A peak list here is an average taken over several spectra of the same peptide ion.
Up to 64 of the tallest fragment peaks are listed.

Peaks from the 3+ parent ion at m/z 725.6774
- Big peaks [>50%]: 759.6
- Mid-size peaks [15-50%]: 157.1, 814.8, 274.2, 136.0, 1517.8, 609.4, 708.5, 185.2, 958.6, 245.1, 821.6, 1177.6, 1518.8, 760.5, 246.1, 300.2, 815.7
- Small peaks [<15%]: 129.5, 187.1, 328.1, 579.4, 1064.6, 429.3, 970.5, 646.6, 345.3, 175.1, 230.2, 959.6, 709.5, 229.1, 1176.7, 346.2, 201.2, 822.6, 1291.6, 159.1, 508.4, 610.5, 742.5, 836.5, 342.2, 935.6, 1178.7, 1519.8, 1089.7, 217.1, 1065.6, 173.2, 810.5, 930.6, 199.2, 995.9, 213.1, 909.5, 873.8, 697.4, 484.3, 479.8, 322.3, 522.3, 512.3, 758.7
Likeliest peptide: ALDETQPEDSMHLVTWFR
Confidence in the match: firm
Monoisotopic mass: 2174.0103 Da
Interpreted peaks: 157.1 (y1-H2O or a2) | 159.1 (W immonium) | 175.1 (y1) | 185.2 (b2) | 300.2 (b3) | 322.3 (y2) | 429.3 (b4) | 479.8 (y7²⁺) | 508.4 (y3) | 512.3 (b5-H2O) | 609.4 (y4) | 610.5 (y4 iso1) | 646.6 (y10²⁺) | 708.5 (y5) | 709.5 (y5 iso1) | 759.6 (y12²⁺) | 821.6 (y6) | 822.6 (y6 iso1) | 958.6 (y7) | 959.6 (y7 iso1) | 995.9 (y16²⁺) | 1089.7 (y8) | 1176.7 (y9) | 1291.6 (y10) | 1517.8 (y12) | 1518.8 (y12 iso1)

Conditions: This sample is of Zea mays origin. The experiment used HCD for fragmentation. Fragment m/z values are accurate only to about 0.5.